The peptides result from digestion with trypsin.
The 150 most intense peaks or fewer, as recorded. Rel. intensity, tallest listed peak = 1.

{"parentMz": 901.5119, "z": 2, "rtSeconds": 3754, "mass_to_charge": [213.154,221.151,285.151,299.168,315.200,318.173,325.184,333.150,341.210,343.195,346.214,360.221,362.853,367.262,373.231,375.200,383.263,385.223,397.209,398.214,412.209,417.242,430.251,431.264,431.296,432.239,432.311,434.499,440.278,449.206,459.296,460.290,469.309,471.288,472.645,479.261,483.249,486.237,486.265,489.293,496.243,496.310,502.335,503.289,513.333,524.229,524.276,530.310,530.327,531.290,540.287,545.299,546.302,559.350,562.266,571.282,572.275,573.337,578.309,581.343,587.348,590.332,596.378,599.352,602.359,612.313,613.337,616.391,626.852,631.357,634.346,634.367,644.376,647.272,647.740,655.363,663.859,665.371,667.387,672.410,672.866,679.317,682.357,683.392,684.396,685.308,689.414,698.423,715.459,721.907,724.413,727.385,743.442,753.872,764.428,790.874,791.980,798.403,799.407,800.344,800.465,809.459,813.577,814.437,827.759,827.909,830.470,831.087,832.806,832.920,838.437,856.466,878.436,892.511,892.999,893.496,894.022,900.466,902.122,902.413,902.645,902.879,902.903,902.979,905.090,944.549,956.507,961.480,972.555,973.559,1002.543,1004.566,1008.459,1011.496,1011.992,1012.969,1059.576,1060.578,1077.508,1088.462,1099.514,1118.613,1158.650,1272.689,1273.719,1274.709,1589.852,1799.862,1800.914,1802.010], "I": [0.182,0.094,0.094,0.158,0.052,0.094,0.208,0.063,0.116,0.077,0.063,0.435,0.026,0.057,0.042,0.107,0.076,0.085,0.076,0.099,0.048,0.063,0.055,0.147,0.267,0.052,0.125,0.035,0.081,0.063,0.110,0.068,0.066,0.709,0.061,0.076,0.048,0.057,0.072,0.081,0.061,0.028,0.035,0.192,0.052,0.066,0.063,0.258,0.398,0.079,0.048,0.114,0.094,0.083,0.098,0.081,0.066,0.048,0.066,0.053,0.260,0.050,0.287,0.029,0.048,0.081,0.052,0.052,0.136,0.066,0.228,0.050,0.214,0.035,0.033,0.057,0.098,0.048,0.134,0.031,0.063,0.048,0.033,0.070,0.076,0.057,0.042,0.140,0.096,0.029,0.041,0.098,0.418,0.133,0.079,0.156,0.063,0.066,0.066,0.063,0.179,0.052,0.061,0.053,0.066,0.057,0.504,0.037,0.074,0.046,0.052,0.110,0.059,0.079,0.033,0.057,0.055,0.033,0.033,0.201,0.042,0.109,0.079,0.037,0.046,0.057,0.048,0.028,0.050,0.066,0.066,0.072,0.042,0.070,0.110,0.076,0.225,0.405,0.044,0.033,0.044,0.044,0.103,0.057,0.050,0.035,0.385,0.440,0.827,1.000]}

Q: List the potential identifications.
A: LVFVAGGVGTAPVYPQVK
Posterior probability: 0.99
Alternative assignments: none found

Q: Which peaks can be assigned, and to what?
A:
471.29,y4
634.35,y5 +Y
830.47,y7 +PV
1002.54,y9 +TA
1059.58,y10 +G
1158.65,y11 +V
1272.69,y13 +GG
721.91,y15^2 +VA
1589.85,y16 +F
213.15,b2 +LV
360.22,b3 +F
459.30,b4 +V
530.33,b5 +A
587.35,b6 +G
644.38,b7 +G
743.44,b8 +V
800.47,b9 +G
972.56,b11 +TA
663.86,y14-NH3^2
431.30,a4
502.34,a5
944.55,a11
892.51,precursor-H2O^2
893.00,precursor-NH3^2
1802.01,precursor
285.15,int VAGG
325.18,int PQV
375.20,int FVAG
893.50,precursor-NH3^2 13C

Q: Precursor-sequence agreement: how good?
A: We calculate m/z 901.5142, so the error is -2.5 ppm.